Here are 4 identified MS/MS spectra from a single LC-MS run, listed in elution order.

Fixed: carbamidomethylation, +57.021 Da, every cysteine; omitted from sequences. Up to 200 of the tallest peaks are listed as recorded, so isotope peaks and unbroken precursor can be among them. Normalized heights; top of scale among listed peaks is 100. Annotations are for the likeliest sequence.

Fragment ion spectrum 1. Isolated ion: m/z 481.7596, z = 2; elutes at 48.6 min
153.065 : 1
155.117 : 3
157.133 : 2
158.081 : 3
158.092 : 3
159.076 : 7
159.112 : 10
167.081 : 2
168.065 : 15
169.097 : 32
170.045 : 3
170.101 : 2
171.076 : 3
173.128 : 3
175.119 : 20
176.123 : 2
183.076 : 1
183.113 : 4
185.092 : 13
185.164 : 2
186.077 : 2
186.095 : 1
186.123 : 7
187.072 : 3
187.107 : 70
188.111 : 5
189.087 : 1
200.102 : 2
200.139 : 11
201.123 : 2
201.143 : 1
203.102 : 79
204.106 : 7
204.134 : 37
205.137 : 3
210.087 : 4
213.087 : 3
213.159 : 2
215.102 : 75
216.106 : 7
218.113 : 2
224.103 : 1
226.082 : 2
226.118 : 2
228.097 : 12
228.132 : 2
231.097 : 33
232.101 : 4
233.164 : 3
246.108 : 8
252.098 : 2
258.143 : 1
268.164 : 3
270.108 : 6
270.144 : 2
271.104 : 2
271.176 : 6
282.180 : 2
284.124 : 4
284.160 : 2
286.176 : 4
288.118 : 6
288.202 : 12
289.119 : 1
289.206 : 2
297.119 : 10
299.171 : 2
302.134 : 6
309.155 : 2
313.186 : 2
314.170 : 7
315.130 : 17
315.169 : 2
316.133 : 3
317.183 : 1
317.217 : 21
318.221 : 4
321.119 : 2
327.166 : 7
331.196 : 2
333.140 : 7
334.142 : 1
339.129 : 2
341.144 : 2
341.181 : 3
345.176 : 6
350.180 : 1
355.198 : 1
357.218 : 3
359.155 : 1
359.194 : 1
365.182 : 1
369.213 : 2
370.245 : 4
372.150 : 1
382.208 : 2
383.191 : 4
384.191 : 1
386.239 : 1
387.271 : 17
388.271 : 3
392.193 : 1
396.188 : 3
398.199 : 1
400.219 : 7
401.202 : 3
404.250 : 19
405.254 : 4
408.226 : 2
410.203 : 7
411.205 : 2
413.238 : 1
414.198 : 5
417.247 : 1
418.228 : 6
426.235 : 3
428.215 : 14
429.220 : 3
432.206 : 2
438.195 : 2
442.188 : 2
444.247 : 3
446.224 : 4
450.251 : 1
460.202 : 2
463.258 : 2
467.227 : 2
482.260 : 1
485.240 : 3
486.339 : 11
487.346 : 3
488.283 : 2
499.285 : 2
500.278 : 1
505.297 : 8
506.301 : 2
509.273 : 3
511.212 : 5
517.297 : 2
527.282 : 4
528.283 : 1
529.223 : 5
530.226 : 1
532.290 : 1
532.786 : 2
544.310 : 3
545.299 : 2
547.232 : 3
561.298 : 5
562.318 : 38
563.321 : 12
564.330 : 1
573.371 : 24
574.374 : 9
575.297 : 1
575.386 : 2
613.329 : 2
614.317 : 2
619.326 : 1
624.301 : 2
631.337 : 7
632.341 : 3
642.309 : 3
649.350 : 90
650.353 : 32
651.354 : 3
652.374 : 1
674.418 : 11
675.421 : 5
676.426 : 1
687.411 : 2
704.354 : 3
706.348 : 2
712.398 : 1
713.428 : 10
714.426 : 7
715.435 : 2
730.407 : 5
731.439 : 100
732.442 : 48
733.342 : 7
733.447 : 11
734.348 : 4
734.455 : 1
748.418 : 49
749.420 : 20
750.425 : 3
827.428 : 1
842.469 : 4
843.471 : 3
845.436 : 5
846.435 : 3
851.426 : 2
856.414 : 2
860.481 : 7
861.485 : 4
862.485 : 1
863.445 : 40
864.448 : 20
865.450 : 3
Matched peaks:
y(2) +GK	204.134
y(3) +I	317.217
y(4) +S	404.250
y(5) +T	505.297
y(6) +G	562.318
y(7) +S	649.350
y(8) +V	748.418
y(9) +D	863.445
b(2) +VD	215.102
b(3) +V	314.170
b(4) +S	401.202
y(2)-H2O	186.123
y(4)-H2O	386.239
y(6)-H2O	544.310
y(7)-H2O	631.337
y(8)-H2O	730.407
y(9)-H2O	845.436
b(4)-H2O	383.191
a(2)	187.107
a(3)	286.176
internal GT	159.076
internal TS-H2O	171.076
internal SI-CO	173.128
internal SI-H2O	183.113
internal TS	189.087
internal SI	201.123
internal SGT-H2O	228.097
internal SGT	246.108
internal SIG	258.143
internal DVS-H2O	284.124
internal DVS	302.134
internal SGTS	333.140
internal VSGT	345.176
internal DVSG	359.155
internal GTSI	359.194
a(2) 13C	188.111
y(2) 13C	205.137
b(2) 13C	216.106
y(3) 13C	318.221
internal SGTS 13C	334.142
y(4) 13C	405.254
y(5) 13C	506.301
y(6) 13C	563.321
y(6) 13C2	564.330
y(7)-H2O 13C	632.341
y(7) 13C	650.353
y(7) 13C2	651.354
y(8) 13C	749.420
y(8) 13C2	750.425
y(9)-H2O 13C	846.435
y(9) 13C	864.448
y(9) 13C2	865.450
Sequence: VDVSGTSIGK
Assignment confidence: very high, 99%
Runners-up: none
Probably mixed in: TEGTSVVLR/2 at m/z 481.27, with y(1) 175.119, b(2) 231.097, b(3) 288.118, y(2) 288.202, y(3) 387.271, y(4) 486.339, y(5) 573.371, y(6) 674.418, y(7) 731.439, y(8) 860.481

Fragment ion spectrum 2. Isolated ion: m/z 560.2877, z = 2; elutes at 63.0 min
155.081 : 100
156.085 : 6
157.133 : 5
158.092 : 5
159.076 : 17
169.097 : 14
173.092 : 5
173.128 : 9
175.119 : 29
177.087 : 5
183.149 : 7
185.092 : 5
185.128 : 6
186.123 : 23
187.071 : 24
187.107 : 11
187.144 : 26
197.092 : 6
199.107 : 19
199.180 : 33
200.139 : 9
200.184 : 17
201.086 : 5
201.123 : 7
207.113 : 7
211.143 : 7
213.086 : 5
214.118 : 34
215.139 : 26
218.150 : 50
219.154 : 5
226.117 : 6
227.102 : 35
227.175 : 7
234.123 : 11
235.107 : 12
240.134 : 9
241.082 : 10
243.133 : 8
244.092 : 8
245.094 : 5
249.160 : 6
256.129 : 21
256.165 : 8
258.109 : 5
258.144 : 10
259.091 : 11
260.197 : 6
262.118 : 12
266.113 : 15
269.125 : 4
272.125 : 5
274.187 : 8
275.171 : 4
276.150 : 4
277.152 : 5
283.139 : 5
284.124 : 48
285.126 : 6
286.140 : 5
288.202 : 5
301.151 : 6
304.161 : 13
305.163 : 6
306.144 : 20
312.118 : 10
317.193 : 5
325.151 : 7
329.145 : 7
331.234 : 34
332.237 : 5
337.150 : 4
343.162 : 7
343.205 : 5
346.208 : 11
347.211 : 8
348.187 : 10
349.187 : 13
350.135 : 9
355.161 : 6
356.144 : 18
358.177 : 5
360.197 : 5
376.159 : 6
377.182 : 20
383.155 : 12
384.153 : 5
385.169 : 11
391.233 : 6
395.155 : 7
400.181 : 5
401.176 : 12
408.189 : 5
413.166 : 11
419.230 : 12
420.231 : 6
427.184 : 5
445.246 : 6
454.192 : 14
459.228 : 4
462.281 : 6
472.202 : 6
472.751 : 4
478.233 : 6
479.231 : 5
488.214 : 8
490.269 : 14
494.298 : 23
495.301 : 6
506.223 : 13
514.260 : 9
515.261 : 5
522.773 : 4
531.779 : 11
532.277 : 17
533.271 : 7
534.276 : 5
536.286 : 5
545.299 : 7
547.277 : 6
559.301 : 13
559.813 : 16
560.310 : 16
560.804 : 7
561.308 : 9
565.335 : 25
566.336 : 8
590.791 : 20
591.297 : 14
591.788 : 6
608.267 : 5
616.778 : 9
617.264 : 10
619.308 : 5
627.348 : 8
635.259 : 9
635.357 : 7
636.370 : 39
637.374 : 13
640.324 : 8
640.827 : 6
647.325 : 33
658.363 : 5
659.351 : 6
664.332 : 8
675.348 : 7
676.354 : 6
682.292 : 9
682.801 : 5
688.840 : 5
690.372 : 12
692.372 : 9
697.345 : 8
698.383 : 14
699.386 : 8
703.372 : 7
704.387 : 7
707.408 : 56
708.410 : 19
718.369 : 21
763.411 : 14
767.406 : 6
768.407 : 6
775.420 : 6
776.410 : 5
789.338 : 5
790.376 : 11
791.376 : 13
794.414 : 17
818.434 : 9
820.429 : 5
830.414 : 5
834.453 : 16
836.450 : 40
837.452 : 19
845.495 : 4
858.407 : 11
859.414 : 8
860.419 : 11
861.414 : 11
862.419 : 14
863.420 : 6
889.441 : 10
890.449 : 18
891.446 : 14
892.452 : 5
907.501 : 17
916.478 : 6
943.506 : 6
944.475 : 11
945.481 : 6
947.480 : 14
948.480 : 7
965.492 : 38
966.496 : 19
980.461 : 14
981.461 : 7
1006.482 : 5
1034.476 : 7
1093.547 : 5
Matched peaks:
y(2) +AK	218.150
y(3) +I	331.234
y(4) +Y	494.298
y(5) +A	565.335
y(6) +A	636.370
y(7) +A	707.408
y(8) +E	836.450
y(9) +E	965.492
y(10)++ +P	531.779
b(2) +GP	155.081
b(3) +E	284.124
b(4) +E	413.166
b(8)	789.338
y(2)-H2O	200.139
y(2)-NH3	201.123
y(8)-H2O	818.434
y(9)-H2O	947.480
y(10)-H2O++	522.773
b(3)-H2O	266.113
b(4)-H2O	395.155
b(7)-H2O	608.267
a(3)	256.129
a(4)	385.169
internal AAA	214.118
internal EAA	272.125
internal AAY	306.144
internal EAAA	343.162
internal PEE	356.144
internal AAAY	377.182
internal AAYI	419.230
internal PEEA	427.184
b(2) 13C	156.085
y(2) 13C	219.154
b(3) 13C	285.126
y(3) 13C	332.237
internal AAYI 13C	420.231
y(4) 13C	495.301
y(5) 13C	566.336
y(6) 13C	637.374
y(7) 13C	708.410
y(8) 13C	837.452
y(9)-H2O 13C	948.480
y(9) 13C	966.496
Sequence: GPEEAAAYIAK
Assignment confidence: very high, 99%
Runners-up: none
Probably mixed in: ADVNVSICRPGAYEK/3 at m/z 560.28, with b(2) 187.071, b(3) 286.140, b(4) 400.181, y(6) 664.332, y(7) 820.429, y(8) 980.461, y(9) 1093.547

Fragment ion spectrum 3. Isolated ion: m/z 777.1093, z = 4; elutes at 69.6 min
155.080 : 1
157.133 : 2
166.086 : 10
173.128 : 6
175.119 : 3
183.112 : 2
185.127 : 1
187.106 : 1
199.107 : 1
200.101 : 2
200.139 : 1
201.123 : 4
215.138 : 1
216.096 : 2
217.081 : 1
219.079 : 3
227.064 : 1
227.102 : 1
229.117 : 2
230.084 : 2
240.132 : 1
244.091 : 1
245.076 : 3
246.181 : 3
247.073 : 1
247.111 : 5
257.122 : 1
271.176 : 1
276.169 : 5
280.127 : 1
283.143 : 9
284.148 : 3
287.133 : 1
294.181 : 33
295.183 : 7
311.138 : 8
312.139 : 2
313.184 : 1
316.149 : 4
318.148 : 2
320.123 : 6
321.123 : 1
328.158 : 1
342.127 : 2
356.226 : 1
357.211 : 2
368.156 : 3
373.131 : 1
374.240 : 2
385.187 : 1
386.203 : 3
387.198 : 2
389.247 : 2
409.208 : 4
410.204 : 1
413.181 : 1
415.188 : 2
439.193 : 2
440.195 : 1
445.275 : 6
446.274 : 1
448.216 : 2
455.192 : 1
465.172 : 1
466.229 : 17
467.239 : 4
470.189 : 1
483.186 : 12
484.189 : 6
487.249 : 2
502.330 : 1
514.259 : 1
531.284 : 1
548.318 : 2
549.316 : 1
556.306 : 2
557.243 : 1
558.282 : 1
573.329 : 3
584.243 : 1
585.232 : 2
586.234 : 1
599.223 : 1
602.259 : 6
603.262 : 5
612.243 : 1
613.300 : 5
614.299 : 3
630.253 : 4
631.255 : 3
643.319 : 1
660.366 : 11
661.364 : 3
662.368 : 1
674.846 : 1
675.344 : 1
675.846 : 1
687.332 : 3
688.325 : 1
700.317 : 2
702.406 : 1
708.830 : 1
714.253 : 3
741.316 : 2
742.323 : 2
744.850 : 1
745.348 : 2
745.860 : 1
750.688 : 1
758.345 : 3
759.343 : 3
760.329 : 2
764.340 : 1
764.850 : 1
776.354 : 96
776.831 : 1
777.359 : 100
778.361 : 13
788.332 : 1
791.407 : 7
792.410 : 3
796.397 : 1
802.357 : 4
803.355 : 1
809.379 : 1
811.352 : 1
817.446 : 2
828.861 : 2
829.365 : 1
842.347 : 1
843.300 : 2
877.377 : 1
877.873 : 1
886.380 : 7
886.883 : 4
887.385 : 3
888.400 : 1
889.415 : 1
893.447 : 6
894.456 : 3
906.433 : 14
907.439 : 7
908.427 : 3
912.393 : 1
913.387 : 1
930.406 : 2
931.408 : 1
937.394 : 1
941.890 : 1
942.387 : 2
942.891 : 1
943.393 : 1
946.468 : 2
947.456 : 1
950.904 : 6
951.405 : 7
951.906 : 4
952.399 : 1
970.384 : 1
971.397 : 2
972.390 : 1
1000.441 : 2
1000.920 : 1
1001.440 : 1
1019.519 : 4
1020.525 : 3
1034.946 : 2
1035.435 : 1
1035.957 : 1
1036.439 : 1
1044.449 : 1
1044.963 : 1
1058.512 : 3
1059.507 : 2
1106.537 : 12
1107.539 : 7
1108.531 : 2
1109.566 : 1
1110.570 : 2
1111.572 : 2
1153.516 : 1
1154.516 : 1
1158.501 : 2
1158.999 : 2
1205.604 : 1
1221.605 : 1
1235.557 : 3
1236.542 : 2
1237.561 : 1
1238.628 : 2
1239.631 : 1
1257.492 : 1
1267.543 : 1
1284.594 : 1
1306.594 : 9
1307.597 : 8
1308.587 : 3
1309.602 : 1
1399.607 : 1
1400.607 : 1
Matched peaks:
y(2) +VK	246.181
y(3) +Q	374.240
y(4) +A	445.275
y(5) +Q	573.329
y(6) +S	660.366
y(7) +M	791.407
y(8) +D	906.433
y(9) +L	1019.519
y(10) +S	1106.537
y(11) +V	1205.604
b(3) +AAK	271.176
b(4) +D	386.203
b(5) +T	487.249
b(6) +A	558.282
b(7) +E	687.332
b(8) +D	802.357
b(9) +Q	930.406
b(10) +K	1058.512
b(12) +PE	1284.594
b(13)++ +D	700.317
b(14)++ +Q	764.340
b(15)++ +E	828.861
b(16)++ +D	886.380
b(17)++ +E	950.904
b(18)++ +V	1000.441
y(3)-H2O	356.226
y(3)-NH3	357.211
y(5)-NH3	556.306
y(7)-H2O++	387.198
y(8)-NH3	889.415
b(9)-H2O	912.393
b(9)-NH3	913.387
b(16)-H2O++	877.377
b(16)-NH3++	877.873
b(17)-H2O++	941.890
b(17)-NH3++	942.387
b(19)-H2O++	1034.946
internal SQA	287.133
internal EVS	316.149
internal QAQ	328.158
internal PED	342.127
internal EDQ	373.131
internal PEDQ	470.189
internal PEDQED	714.253
y(4) 13C	446.274
y(6) 13C	661.364
y(6) 13C2	662.368
y(7) 13C	792.410
b(8) 13C	803.355
b(15)++ 13C	829.365
b(16)++ 13C	886.883
b(16)++ 13C2	887.385
y(8) 13C	907.439
b(9) 13C	931.408
b(17)-NH3++ 13C	942.891
b(17)-NH3++ 13C2	943.393
b(17)++ 13C	951.405
b(17)++ 13C2	951.906
y(9) 13C	1020.525
b(10) 13C	1059.507
y(10) 13C	1107.539
Sequence: AAKDTAEDQKPEDQEDEVSLDMSQAQVK
Assignment confidence: very high, 99%
Runners-up: none

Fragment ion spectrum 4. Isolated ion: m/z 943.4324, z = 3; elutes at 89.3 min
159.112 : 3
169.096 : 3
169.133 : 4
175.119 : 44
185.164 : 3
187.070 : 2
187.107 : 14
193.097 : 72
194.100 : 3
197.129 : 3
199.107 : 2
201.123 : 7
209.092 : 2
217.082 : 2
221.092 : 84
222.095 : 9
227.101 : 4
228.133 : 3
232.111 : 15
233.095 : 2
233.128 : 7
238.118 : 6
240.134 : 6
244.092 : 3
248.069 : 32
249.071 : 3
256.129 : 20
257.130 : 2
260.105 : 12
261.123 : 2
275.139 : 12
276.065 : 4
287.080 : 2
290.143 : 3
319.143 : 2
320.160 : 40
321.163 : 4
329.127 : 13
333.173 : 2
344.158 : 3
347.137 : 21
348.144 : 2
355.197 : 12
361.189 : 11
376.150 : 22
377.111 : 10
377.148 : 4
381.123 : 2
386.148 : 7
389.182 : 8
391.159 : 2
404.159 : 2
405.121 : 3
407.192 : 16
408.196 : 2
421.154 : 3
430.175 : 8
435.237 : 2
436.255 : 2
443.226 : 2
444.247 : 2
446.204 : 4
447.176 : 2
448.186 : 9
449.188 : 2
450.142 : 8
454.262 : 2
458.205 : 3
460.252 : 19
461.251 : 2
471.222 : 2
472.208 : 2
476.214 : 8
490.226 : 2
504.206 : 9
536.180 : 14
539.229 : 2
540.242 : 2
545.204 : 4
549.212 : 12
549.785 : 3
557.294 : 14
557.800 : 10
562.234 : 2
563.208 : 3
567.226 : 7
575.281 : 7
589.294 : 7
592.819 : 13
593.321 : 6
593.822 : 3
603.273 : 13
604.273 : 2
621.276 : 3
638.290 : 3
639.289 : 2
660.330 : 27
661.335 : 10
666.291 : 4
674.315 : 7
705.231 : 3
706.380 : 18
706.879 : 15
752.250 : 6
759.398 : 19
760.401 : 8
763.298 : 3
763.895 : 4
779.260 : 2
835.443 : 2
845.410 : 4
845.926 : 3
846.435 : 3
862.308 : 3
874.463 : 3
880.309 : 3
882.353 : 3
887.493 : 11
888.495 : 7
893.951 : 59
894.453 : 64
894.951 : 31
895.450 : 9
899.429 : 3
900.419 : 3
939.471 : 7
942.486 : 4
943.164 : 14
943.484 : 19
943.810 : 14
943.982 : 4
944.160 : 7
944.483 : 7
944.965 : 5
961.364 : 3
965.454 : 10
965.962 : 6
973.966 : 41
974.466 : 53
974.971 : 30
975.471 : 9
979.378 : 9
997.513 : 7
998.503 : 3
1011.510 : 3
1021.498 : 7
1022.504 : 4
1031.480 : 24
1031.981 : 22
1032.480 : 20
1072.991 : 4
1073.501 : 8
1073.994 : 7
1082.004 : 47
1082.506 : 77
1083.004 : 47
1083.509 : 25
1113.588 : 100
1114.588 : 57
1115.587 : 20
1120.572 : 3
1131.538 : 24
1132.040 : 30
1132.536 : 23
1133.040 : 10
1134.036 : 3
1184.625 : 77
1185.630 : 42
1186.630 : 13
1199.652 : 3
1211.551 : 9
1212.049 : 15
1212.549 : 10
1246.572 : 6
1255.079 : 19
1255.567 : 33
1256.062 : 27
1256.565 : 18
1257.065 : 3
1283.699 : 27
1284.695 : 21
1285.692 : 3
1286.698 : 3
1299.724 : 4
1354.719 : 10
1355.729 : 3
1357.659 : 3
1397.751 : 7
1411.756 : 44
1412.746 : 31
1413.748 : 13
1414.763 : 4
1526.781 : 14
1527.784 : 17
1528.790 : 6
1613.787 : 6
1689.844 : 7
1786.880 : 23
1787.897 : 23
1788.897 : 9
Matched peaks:
y(1) +R	175.119
y(2) +D	290.143
y(4) +VA	460.252
y(5) +E	589.294
y(6) +A	660.330
y(7) +V	759.398
y(8) +K	887.493
y(8)++	444.247
y(10) +PE	1113.588
y(10)++	557.294
y(11) +A	1184.625
y(11)++	592.819
y(12) +V	1283.699
y(13) +A	1354.719
y(14) +G	1411.756
y(14)++	706.380
y(15) +D	1526.781
y(15)++	763.895
y(16) +Y	1689.844
y(17) +P	1786.880
y(17)++	893.951
y(18)++ +C	973.966
y(19)++ +D	1031.480
y(20)++ +T	1082.004
y(21)++ +V	1131.538
y(22)++ +C	1211.551
y(23)++ +S	1255.079
b(2) +GY	221.092
b(3) +V	320.160
b(4) +S	407.192
b(5) +C	567.226
b(6) +V	666.291
y(3)-NH3	344.158
y(4)-NH3	443.226
y(18)-NH3++	965.454
y(20)-H2O++	1072.991
b(4)-H2O	389.182
b(5)-H2O	549.212
a(2)	193.097
a(5)	539.229
internal VS-CO	159.112
internal AP	169.096
internal AD	187.070
internal VS	187.107
internal PE-CO	199.107
internal VT	201.123
internal PE-H2O	209.092
internal TD	217.082
internal PE	227.101
internal GAV	228.133
internal CV-CO	232.111
internal PY-CO	233.128
internal DGA	244.092
internal SC	248.069
internal CV	260.105
internal PY	261.123
internal DC	276.065
internal VSC-H2O	329.127
internal VSC	347.137
internal PEK	355.197
internal PYD	376.150
internal TDC	377.111
internal CPY	421.154
internal VSCV	446.204
internal SCVT	448.186
internal PEKV	454.262
internal PYDGA	504.206
internal DCPY	536.180
internal PYDGAV	603.273
a(2) 13C	194.100
b(2) 13C	222.095
internal SC 13C	249.071
b(3) 13C	321.163
internal VSC 13C	348.144
b(4) 13C	408.196
internal SCVT 13C	449.188
y(4) 13C	461.251
y(10)++ 13C	557.800
y(11)++ 13C	593.321
y(11)++ 13C2	593.822
internal PYDGAV 13C	604.273
y(6) 13C	661.335
y(14)++ 13C	706.879
y(7) 13C	760.401
y(8) 13C	888.495
y(17)++ 13C	894.453
y(17)++ 13C2	894.951
y(17)++ 13C3	895.450
y(18)-NH3++ 13C	965.962
y(18)++ 13C	974.466
y(18)++ 13C2	974.971
y(18)++ 13C3	975.471
y(19)++ 13C	1031.981
y(19)++ 13C2	1032.480
y(20)-H2O++ 13C	1073.501
y(20)-H2O++ 13C2	1073.994
y(20)++ 13C	1082.506
y(20)++ 13C2	1083.004
y(20)++ 13C3	1083.509
y(10) 13C	1114.588
y(10) 13C2	1115.587
y(21)++ 13C	1132.040
y(21)++ 13C2	1132.536
y(21)++ 13C3	1133.040
y(11) 13C	1185.630
y(11) 13C2	1186.630
y(22)++ 13C	1212.049
y(22)++ 13C2	1212.549
y(12) 13C	1284.695
y(12) 13C2	1285.692
y(12) 13C3	1286.698
y(13) 13C	1355.729
y(15) 13C	1527.784
y(15) 13C2	1528.790
y(17) 13C	1787.897
y(17) 13C2	1788.897
Sequence: GYVSCVTDCPYDGAVAPEKVAEVADR
Assignment confidence: very high, 99%
Runners-up: none

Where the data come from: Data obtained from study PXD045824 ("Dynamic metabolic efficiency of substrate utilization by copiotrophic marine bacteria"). Species listed for the study: Alteromonas macleodii and Ruegeria pomeroyi DSS-3. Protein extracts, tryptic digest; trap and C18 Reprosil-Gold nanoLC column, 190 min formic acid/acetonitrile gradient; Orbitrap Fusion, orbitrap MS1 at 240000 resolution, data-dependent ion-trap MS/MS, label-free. Sample details: strain: DSS-3; material: cells; medium: acetate. Proteins were cut into peptides with trypsin. Mass spectrometer used: Orbitrap Fusion.